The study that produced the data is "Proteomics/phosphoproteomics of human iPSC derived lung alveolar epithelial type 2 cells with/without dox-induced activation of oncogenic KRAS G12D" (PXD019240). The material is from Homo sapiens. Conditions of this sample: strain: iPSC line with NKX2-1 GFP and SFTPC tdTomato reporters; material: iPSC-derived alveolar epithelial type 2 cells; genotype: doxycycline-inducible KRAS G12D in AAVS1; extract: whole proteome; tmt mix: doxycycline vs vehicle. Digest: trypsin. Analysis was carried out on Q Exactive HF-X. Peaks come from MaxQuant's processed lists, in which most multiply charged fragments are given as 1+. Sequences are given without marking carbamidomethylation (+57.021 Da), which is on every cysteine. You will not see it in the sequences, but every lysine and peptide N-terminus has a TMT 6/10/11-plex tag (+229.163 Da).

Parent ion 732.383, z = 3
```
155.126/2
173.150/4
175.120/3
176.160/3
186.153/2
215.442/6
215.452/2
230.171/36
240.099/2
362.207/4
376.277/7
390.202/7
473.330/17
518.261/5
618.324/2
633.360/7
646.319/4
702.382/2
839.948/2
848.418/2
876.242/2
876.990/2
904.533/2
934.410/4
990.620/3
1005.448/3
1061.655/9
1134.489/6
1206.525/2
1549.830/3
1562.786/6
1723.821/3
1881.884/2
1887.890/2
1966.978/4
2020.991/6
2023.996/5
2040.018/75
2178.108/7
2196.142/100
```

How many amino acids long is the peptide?
12 residues long.

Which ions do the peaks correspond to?
230.171 whole tag, 362.207 a1, 376.277 y1, 390.202 b1, 473.330 y2, 518.261 b2, 618.324 a3, 633.360 y3, 646.319 b3, 934.410 b5, 990.620 y4, 1005.448 b6, 1061.655 y5, 1134.489 b7, 1549.830 y9, 1562.786 b9

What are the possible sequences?
CQQCQAEAKCPK [99%]

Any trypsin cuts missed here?
The peptide has 1, after K9.

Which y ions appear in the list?
y1, y2, y3, y4, y5 and y9.